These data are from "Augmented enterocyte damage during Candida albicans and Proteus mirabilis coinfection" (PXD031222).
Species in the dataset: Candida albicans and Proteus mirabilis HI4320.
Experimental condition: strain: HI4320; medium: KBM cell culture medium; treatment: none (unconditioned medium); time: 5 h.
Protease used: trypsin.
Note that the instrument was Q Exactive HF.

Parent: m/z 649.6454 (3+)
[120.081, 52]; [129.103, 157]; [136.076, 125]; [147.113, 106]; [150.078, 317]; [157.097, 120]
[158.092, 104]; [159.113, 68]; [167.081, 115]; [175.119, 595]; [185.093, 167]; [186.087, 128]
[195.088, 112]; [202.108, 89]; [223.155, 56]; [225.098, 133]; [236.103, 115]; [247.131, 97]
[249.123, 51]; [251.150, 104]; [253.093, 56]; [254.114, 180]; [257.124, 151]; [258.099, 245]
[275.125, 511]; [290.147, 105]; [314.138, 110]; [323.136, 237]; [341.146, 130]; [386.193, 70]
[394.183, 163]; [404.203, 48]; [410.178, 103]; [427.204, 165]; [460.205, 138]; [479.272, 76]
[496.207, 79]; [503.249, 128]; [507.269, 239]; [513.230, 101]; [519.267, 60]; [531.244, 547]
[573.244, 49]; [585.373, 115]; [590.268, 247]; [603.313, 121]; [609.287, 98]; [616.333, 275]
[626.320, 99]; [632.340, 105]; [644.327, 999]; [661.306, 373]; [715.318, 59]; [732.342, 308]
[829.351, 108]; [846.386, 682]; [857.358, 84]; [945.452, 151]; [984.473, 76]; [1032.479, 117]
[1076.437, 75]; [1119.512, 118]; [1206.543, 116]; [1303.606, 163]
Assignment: HHGGAALPSSSVNAAYHDR (99%)
Modified residues: none; Precursor mass error: +0.0 ppm; Intensity explained: 71%; Backbone bonds with an ion: 16 of 18; Taxon: Proteus mirabilis; Precursor neutral mass: 1945.914 Da; Order not fixed by the main ion series: none
Peak identities: Imm-Y 136.076, internal PS-CO 157.097, y1-NH3 158.092, internal PS-H2O 167.081, y1 175.119, internal PS 185.093, internal NA 186.087, b4²⁺ 195.088, internal HD-CO 225.098, a2 247.131, internal HD 253.093, b6-H2O²⁺ 257.124, b2 275.125, y2 290.147, b3-H2O 314.138, y3-NH3 410.178, y3 427.204, b5 460.205, a6 503.249, b6-H2O 513.230, b6 531.244, y4-NH3 573.244, y4 590.268, a7 616.333, b7-H2O 626.320, b7 644.327, y5 661.306, y6-NH3 715.318, y6 732.342, y7-NH3 829.351, y7 846.386, y8 945.452, b11-H2O 984.473, y9 1032.479, y10 1119.512, y11 1206.543, y12 1303.606